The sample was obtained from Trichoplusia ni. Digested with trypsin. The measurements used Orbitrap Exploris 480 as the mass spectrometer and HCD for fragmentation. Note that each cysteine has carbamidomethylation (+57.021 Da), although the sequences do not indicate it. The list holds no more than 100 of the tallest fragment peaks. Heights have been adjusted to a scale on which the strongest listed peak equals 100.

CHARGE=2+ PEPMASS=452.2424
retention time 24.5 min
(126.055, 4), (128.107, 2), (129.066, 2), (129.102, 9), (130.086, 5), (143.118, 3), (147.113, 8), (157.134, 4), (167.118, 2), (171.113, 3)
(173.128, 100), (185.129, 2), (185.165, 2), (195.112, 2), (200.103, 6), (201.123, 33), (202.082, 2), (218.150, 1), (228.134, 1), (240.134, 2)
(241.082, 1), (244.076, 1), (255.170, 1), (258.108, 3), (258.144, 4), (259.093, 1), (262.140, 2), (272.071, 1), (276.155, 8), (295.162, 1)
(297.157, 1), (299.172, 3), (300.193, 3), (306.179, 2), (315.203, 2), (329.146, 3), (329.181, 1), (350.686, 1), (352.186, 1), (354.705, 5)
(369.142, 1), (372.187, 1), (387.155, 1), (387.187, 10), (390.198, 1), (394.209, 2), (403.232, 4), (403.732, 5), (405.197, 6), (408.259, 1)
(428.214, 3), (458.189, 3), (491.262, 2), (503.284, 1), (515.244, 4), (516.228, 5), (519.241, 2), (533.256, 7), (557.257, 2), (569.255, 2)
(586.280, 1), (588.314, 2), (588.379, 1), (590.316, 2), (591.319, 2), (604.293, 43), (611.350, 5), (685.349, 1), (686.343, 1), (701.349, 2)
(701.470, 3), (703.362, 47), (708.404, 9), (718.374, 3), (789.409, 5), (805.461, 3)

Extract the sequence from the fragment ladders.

Given a precursor m/z of 452.2424 and a charge of 2+, the neutral mass equals 902.470 Da.

From a start of water plus a proton (19.018), the y ions read from the C-terminal end:
y1 147.113: +128.095 = K
y2 276.155: +129.042 = E
y3 405.197: +129.042 = E
y4 533.256: +128.059 = Q
y5 604.293: +71.037 = A
y6 703.362: +99.069 = V
MH+ minus the last y ion: 200.12 = possibly L/I + S, or T + V

b ladder, starting at 1.007 for a proton, read from the N-terminus:
b2 201.123: +200.116 = possibly L/I + S, or T + V
b3 300.193: +99.070 = V

Combined: [200.116 Da]VAQEEK. These steps give only the mass of each gap.

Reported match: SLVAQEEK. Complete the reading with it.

SL weighs 200.116, for the gap of 200.116.
The peptide's calculated mass is 902.471 Da.

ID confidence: 99%
What each peak is: 147.11 is y1; 276.16 is y2; 405.20 is y3; 533.26 is y4; 604.29 is y5; 703.36 is y6; 352.19 is y6++; 201.12 is b2; 300.19 is b3; 129.10 is y1-H2O; 130.09 is y1-NH3; 258.14 is y2-H2O; 387.19 is y3-H2O; 515.24 is y4-H2O; 516.23 is y4-NH3; 586.28 is y5-H2O; 685.35 is y6-H2O; 173.13 is a2; 143.12 is int. VA-CO; 171.11 is int. VA; 200.10 is int. AQ; 241.08 is int. EE-H2O; 258.11 is int. QE; 259.09 is int. EE; 299.17 is int. VAQ; 329.15 is int. AQE; 428.21 is int. VAQE; 458.19 is int. AQEE